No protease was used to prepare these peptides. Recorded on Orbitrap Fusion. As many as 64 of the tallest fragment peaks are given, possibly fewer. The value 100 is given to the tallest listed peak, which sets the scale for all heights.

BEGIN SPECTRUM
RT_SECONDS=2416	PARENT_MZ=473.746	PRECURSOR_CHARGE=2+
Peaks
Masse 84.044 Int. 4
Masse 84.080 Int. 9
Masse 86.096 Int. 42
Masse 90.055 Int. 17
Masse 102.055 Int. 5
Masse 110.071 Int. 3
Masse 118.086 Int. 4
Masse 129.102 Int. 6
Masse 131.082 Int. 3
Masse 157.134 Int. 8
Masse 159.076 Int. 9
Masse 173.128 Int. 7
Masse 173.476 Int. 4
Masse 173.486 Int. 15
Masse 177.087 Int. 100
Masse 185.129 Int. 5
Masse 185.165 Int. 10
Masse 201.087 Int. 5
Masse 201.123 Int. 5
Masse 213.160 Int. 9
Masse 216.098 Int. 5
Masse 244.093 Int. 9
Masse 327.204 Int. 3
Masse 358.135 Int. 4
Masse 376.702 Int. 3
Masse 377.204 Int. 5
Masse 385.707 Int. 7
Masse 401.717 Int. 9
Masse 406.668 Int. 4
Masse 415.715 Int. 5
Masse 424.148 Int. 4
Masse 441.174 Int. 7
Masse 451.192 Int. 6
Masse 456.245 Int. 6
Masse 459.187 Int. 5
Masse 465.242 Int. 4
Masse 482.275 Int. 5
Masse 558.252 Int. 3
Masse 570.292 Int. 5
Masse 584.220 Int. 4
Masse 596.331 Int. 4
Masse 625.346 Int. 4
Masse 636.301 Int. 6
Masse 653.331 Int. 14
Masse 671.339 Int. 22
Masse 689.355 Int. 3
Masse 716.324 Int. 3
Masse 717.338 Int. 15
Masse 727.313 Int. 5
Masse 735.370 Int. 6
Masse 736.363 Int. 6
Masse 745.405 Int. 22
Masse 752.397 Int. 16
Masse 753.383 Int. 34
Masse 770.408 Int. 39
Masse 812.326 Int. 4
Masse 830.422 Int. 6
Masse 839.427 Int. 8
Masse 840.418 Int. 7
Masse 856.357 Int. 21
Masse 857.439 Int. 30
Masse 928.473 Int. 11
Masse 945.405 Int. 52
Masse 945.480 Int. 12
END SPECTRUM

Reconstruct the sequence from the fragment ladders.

Neutral mass 945.477 Da (precursor m/z 473.746, 2+).

In the y series, reading runs from the C-terminus and begins at water plus a proton (19.018):
y1 90.055: +71.037 = A
y2 177.087: +87.032 = S
y4 377.204: +200.117 = a gap that could be L/I + S, or T + V
Final y -> MH+: 569.28 = a gap (residues unknown)

We read the b series from the N-terminus, starting from a proton (1.007):
b2 213.160: +212.153 = a gap that could be L/I + V
b3 327.204: +114.044 = N
b4 456.245: +129.041 = E
b5 570.292: +114.047 = N
b6 671.339: +101.047 = T
b7 770.408: +99.069 = V
b8 857.439: +87.031 = S
Subtracting water and the last b ion from MH+: 71.04 = A

These singly charged ions give only part of the sequence: (212.153 Da)NENTVSA.

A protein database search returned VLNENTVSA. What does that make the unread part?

VL accounts for the 212.153 gap (calc. 212.152).
Peptide mass: 945.477 Da (calculated).

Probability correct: 99%
Assignments: imm(E-H2O) 84.044, imm(L/I) 86.096, y1 90.055, imm(E) 102.055, y2-H2O 159.076, internal TV-CO 173.128, y2 177.087, a2 185.165, internal TV 201.123, b2 213.160, internal NT 216.098, internal NE 244.093, b3 327.204, internal NEN 358.135, y4 377.204, b4 456.245, internal NENT 459.187, b5 570.292, b6-H2O 653.331, b6 671.339, y7-H2O 716.324, b7-H2O 752.397, b7-NH3 753.383, b7 770.408, b8-H2O 839.427, b8-NH3 840.418, b8 857.439